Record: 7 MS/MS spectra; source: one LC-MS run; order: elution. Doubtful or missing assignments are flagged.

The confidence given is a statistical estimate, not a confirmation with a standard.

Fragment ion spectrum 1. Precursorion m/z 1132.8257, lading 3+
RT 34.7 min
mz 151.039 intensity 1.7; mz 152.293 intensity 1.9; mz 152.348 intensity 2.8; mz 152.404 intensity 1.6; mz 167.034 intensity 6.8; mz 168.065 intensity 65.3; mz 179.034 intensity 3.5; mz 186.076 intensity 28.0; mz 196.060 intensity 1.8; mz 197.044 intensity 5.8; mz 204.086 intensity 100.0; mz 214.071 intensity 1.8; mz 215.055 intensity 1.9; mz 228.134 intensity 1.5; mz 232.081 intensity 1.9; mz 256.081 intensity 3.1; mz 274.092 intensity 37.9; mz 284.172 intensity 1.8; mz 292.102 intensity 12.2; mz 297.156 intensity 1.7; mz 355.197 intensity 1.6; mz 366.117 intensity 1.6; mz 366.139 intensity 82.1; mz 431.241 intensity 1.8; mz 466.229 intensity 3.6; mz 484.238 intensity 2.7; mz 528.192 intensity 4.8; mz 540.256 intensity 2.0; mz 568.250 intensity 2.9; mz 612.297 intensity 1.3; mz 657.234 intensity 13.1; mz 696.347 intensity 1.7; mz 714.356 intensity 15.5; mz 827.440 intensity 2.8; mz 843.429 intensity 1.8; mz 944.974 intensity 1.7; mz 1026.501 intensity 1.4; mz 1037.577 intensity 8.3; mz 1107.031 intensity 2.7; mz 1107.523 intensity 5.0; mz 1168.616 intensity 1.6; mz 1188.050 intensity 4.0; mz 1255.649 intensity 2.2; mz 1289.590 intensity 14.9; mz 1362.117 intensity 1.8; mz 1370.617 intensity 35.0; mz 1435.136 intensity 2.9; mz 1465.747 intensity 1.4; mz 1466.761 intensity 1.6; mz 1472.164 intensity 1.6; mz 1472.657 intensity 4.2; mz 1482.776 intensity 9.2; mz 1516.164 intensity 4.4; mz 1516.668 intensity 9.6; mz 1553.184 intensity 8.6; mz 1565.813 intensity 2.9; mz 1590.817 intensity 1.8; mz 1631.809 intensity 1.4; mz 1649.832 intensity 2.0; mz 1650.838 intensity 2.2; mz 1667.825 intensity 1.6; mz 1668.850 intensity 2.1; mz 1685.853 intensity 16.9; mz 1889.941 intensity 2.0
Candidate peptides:
* N[+1913.6770]LSMPLLPADFHK (confidence 90%)
Formula: C141H226N22O71S
Share of listed intensity explained: 74%
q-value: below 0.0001
Fragment annotation: 168.07 (oxonium HexNAc-2H2O), 186.08 (oxonium HexNAc-H2O), 204.09 (oxonium HexNAc), 228.13 (b(2)), 274.09 (oxonium NeuAc-H2O), 284.17 (y(2)), 292.10 (oxonium NeuAc), 297.16 (b(3)-H2O), 366.14 (oxonium HexHexNAc), 431.24 (y(3)), 528.19 (oxonium Hex2HexNAc), 568.25 (int. PADFH), 657.23 (oxonium HexHexNAcNeuAc), 696.35 (y(6)-H2O), 714.36 (y(6)), 827.44 (y(7)), 843.43 (Y1++), 944.97 (Y2++), 1037.58 (y(9)), 1107.03 (Y4++), 1107.52 (Y4++ M+1), 1168.62 (y(10)), 1188.05 (Y5++), 1255.65 (y(11)), 1482.78 (Y0), 1685.85 (Y1)

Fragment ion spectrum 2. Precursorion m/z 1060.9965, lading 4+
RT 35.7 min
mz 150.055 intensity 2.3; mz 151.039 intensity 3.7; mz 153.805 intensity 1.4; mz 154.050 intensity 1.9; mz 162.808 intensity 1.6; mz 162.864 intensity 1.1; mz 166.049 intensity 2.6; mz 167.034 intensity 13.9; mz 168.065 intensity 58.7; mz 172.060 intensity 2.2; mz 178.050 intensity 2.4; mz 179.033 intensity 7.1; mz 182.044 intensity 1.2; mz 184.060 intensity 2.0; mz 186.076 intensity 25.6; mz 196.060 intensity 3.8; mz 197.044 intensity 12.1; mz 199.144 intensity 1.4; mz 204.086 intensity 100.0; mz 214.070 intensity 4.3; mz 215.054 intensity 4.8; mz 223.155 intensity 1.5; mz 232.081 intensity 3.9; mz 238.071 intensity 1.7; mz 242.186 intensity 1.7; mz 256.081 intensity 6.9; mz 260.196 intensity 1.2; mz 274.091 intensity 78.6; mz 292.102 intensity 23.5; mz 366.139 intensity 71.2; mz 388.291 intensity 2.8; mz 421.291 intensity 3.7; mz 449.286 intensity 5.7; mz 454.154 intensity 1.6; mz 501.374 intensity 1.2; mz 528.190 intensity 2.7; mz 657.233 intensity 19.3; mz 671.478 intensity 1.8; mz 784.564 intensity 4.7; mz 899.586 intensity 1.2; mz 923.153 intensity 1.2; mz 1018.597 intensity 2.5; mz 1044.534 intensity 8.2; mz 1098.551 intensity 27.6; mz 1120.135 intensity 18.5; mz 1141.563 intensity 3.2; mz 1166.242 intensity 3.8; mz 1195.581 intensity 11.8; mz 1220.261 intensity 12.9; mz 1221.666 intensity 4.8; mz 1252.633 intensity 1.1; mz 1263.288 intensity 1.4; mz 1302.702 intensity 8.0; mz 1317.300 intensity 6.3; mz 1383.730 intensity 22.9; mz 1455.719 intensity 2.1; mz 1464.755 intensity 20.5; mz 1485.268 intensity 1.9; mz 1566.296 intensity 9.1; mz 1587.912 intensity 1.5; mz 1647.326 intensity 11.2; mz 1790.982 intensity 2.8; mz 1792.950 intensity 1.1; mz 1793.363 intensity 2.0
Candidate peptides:
* VVLHPN[+2204.7724]YSQVDIGLIKLK (confidence 90%)
Formula: C179H294N30O86
Share of listed intensity explained: 72%
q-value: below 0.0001
Fragment annotation: 168.07 (oxonium HexNAc-2H2O), 186.08 (oxonium HexNAc-H2O), 199.14 (b(2)), 204.09 (oxonium HexNAc), 242.19 (y(2)-H2O), 260.20 (y(2)), 274.09 (oxonium NeuAc-H2O), 292.10 (oxonium NeuAc), 366.14 (oxonium HexHexNAc), 388.29 (y(3)), 421.29 (a(4)), 449.29 (b(4)), 501.37 (y(4)), 528.19 (oxonium Hex2HexNAc), 657.23 (oxonium HexHexNAcNeuAc), 671.48 (y(6)), 784.56 (y(7)), 899.59 (y(8)), 1018.60 (Y0++), 1120.14 (Y1++), 1221.67 (Y2++), 1252.63 (b(11)), 1302.70 (Y3++), 1383.73 (Y4++), 1464.76 (Y5++), 1587.91 (y(14))

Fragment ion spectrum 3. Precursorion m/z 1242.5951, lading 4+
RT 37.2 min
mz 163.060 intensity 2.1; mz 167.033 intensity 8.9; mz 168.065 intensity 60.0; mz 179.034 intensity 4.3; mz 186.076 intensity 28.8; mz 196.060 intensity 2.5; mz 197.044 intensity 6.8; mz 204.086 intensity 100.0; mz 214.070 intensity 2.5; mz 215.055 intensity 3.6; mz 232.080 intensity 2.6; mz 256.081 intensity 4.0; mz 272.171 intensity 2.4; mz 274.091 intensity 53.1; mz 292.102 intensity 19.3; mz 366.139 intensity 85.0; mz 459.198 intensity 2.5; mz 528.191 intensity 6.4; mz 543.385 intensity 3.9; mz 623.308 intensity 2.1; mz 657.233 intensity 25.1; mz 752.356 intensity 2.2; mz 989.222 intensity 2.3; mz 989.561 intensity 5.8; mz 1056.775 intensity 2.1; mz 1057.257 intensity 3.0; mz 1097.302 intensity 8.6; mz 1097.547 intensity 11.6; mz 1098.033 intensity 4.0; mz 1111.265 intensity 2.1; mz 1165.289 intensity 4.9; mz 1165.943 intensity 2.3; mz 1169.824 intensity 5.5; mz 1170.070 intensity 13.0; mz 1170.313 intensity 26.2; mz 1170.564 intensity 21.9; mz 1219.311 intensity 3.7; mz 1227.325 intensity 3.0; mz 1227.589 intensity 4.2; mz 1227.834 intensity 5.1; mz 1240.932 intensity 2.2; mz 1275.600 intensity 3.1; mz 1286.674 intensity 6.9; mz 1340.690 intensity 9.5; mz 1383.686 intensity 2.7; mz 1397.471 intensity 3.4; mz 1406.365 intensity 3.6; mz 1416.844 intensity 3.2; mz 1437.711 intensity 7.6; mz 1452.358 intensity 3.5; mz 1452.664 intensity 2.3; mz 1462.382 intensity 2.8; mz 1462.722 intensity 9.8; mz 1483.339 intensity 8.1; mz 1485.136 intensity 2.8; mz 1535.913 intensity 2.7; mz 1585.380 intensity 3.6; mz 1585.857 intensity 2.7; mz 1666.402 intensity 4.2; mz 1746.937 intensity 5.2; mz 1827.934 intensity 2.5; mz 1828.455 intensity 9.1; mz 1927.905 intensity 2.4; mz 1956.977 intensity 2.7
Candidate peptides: none found

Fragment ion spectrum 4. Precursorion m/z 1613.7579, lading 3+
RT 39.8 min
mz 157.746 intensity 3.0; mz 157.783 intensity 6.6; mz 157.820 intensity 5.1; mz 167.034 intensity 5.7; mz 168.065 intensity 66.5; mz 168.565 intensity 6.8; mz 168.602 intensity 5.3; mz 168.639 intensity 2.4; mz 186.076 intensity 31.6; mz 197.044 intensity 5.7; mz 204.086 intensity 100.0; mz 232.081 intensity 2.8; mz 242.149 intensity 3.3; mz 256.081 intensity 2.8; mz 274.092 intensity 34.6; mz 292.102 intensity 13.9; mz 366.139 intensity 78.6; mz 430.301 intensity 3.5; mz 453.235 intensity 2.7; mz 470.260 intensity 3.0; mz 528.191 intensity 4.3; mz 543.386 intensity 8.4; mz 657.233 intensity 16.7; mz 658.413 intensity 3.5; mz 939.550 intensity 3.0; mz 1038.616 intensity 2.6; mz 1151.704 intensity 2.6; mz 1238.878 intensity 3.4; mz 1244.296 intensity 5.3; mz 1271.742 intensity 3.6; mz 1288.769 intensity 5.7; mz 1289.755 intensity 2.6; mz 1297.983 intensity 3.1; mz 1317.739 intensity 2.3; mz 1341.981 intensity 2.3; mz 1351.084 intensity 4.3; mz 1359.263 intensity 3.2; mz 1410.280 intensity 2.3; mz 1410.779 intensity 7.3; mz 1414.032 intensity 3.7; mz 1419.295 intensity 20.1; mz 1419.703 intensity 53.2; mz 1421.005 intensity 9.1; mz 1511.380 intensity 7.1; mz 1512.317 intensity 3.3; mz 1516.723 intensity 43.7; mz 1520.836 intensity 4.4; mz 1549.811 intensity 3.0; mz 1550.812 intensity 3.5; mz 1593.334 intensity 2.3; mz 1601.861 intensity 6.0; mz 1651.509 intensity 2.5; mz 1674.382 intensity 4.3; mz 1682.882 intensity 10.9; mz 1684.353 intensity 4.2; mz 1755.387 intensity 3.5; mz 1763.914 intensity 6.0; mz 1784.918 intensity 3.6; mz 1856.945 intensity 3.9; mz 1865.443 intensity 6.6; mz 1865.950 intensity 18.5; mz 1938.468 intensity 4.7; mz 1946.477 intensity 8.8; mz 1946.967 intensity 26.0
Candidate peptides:
* QLVEIEKVVLHPN[+2204.7724]YSQVDIGLIK (confidence 90%)
Formula: C205H336N36O96
Share of listed intensity explained: 60%
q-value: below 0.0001
Fragment annotation: 168.07 (oxonium HexNAc-2H2O), 186.08 (oxonium HexNAc-H2O), 204.09 (oxonium HexNAc), 242.15 (b(2)), 274.09 (oxonium NeuAc-H2O), 292.10 (oxonium NeuAc), 366.14 (oxonium HexHexNAc), 430.30 (y(4)), 453.24 (b(4)-NH3), 470.26 (b(4)), 528.19 (oxonium Hex2HexNAc), 543.39 (y(5)), 657.23 (oxonium HexHexNAcNeuAc), 658.41 (y(6)), 939.55 (b(8)), 1038.62 (b(9)), 1151.70 (b(10)), 1271.74 (b(11)-NH3), 1288.77 (b(11)), 1317.74 (Y0++), 1419.30 (Y1++), 1520.84 (Y2++), 1601.86 (Y3++), 1682.88 (Y4++), 1763.91 (Y5++)

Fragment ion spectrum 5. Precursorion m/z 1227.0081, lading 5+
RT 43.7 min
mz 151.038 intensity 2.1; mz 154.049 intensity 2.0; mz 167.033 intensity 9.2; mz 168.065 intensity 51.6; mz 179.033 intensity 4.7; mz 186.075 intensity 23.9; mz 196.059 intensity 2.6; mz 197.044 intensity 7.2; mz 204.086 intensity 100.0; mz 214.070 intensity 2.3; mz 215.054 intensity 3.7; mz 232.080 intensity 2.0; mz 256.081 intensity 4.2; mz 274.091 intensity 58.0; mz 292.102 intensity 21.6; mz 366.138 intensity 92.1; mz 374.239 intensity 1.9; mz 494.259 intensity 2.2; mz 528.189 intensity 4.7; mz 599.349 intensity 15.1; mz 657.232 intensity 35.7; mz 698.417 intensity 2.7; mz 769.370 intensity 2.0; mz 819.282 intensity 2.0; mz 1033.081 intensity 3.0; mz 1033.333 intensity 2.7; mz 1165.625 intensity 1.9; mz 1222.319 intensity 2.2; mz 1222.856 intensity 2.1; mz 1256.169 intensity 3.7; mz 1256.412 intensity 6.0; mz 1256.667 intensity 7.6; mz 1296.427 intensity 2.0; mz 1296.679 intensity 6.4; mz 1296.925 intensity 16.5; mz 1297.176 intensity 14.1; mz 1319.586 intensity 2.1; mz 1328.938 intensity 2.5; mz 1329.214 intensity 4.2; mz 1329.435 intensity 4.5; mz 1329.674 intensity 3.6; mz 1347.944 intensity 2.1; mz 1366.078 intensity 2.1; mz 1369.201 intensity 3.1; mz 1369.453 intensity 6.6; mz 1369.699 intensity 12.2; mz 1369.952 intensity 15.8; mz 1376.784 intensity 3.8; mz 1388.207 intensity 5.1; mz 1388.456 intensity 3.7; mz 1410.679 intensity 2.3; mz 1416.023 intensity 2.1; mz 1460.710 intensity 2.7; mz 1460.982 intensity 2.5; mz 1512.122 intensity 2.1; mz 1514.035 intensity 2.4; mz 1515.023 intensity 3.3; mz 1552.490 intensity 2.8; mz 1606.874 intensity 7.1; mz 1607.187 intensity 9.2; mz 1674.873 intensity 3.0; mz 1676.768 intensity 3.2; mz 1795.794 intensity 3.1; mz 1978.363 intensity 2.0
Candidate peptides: none found

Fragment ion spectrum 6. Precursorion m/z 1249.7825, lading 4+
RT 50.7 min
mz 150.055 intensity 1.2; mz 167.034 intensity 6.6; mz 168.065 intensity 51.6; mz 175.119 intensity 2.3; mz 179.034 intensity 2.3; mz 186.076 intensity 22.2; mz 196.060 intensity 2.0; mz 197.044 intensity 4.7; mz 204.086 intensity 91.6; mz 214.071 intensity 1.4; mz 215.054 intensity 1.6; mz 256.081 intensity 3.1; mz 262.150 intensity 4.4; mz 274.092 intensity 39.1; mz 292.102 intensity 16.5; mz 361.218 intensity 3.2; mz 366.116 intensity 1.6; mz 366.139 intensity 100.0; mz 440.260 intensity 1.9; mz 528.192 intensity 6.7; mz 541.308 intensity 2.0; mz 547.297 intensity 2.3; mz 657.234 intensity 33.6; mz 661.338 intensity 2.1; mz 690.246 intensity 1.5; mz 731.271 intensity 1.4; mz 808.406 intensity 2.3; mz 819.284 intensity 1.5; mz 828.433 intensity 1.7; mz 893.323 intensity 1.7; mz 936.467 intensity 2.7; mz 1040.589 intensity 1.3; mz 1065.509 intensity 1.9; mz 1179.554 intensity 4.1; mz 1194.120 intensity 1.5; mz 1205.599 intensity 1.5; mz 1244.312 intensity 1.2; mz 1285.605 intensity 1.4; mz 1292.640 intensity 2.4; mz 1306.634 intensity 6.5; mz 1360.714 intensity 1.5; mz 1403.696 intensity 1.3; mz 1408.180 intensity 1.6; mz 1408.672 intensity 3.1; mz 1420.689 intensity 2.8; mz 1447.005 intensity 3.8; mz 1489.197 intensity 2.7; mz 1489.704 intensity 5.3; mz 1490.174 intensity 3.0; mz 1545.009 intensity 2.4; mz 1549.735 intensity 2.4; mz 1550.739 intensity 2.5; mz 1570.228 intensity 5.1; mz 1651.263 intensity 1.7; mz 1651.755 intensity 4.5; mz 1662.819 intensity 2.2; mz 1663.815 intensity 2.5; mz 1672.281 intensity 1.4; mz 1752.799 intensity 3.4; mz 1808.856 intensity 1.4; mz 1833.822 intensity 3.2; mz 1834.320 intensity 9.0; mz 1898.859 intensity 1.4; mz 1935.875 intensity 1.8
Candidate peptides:
* MLNTSSLLEQLNEQFNWVSR, glycosylated (about 2587 Da of glycan, composition uncertain) (confidence 90%)
Fragment annotation: 168.07 (oxonium HexNAc-2H2O), 175.12 (y(1)), 186.08 (oxonium HexNAc-H2O), 204.09 (oxonium HexNAc), 262.15 (y(2)), 274.09 (oxonium NeuAc-H2O), 292.10 (oxonium NeuAc), 361.22 (y(3)), 366.14 (oxonium HexHexNAc), 528.19 (oxonium Hex2HexNAc), 547.30 (y(4)), 657.23 (oxonium HexHexNAcNeuAc), 661.34 (y(5)), 808.41 (y(6)), 936.47 (y(7)), 1065.51 (y(8)), 1179.55 (y(9)), 1292.64 (y(10)), 1306.63 (Y1++), 1408.18 (Y2++), 1408.67 (Y2++ M+1), 1420.69 (y(11)), 1489.20 (Y3++), 1489.70 (Y3++ M+1), 1549.74 (y(12)), 1550.74 (y(12) M+1), 1570.23 (Y4++), 1651.26 (Y5++), 1651.76 (Y5++ M+1), 1662.82 (y(13)), 1663.82 (y(13) M+1)

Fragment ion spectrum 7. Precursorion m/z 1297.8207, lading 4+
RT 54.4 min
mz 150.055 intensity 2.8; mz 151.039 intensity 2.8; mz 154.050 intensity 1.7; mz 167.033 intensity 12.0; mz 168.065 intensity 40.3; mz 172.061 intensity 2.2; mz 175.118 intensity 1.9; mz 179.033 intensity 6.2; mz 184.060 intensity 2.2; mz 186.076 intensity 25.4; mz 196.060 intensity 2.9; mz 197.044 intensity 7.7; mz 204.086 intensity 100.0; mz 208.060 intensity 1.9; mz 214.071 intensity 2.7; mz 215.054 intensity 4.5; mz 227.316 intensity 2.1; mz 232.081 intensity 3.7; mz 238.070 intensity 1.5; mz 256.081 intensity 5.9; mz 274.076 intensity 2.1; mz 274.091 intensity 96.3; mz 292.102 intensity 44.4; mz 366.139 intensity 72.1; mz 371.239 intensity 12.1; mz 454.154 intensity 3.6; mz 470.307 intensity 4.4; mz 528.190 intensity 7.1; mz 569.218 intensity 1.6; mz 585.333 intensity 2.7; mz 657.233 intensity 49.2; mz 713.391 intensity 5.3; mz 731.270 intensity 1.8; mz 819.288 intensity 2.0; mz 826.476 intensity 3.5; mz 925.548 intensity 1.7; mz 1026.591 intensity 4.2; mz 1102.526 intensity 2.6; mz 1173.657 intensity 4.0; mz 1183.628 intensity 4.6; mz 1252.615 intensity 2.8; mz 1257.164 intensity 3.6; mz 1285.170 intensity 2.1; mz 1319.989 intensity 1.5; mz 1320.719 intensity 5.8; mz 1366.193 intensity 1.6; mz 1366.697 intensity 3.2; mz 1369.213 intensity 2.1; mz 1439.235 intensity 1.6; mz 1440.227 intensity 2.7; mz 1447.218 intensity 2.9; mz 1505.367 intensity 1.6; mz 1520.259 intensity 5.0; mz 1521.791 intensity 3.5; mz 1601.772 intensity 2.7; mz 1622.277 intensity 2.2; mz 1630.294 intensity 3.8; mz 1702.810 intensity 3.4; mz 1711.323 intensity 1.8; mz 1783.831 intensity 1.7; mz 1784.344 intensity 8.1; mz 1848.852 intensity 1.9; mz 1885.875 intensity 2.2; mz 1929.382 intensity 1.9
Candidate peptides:
* VSN[+3023.0529]QTLSLFFTVLQDVPVR with an M+2 precursor (confidence 90%)
Formula: C214H345N33O113
Share of listed intensity explained: 79%
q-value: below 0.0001
Fragment annotation: 168.07 (oxonium HexNAc-2H2O), 175.12 (y(1)), 186.08 (oxonium HexNAc-H2O), 204.09 (oxonium HexNAc), 274.09 (oxonium NeuAc-H2O), 292.10 (oxonium NeuAc), 366.14 (oxonium HexHexNAc), 371.24 (y(3)), 470.31 (y(4)), 528.19 (oxonium Hex2HexNAc), 585.33 (y(5)), 657.23 (oxonium HexHexNAcNeuAc), 713.39 (y(6)), 826.48 (y(7)), 925.55 (y(8)), 1026.59 (y(9)), 1173.66 (y(10)), 1183.63 (Y1++), 1285.17 (Y2++), 1320.72 (y(11)), 1366.19 (Y3++), 1366.70 (Y3++ M+1), 1447.22 (Y4++)

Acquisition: Peptides were produced with trypsin as the protease. Fragmentation | HCD.